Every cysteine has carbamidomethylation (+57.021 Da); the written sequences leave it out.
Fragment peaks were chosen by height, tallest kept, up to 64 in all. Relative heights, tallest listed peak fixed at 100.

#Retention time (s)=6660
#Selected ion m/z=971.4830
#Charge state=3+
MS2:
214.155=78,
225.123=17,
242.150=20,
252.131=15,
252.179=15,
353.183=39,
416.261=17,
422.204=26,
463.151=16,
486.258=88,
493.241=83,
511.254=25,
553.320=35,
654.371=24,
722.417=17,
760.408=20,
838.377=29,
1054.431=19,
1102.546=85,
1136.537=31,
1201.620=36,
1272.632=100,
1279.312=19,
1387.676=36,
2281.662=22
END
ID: QLQSALVETAQNNQDAVMPGYTHLQR (90%)
Modifications: none
Chemical formula: C123H198N38O42S
Calculated mass: 2911.4247 Da
Mass error: +0.9 ppm
Intensity explained: 71%
Protein: Argininosuccinate lyase (argH, Q8X730)
Organism: Escherichia coli
Neutral mass: 2911.427 Da
Stretches of unproven order: Q1-L2, Q3-L6, V7-Q14, P19-Y21, L24-R26
Peak annotations: 214.155 [a2], 225.123 [b2-NH3], 242.150 [b2], 353.183 [b3-NH3], 416.261 [y3], 486.258 [y8(2+)], 511.254 [b5-NH3], 553.320 [y4], 654.371 [y5], 722.417 [b7-H2O], 1102.546 [y9], 1136.537 [y20(2+)], 1201.620 [y10], 1272.632 [y11], 1387.676 [y12]

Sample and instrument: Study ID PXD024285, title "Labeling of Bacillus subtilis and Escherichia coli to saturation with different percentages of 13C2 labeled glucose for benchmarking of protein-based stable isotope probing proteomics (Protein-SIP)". The study covers Escherichia coli and Bacillus subtilis subsp. subtilis 6051-HGW. Conditions of this sample: strain: K12; material: cells; medium: M9 minimal medium with glucose; treatment: glucose-2-13C labeling; dose: 0% 13C2 glucose (natural abundance). Protein cleavage by trypsin. Tandem mass spectra were obtained on Q Exactive Plus by means of HCD fragmentation.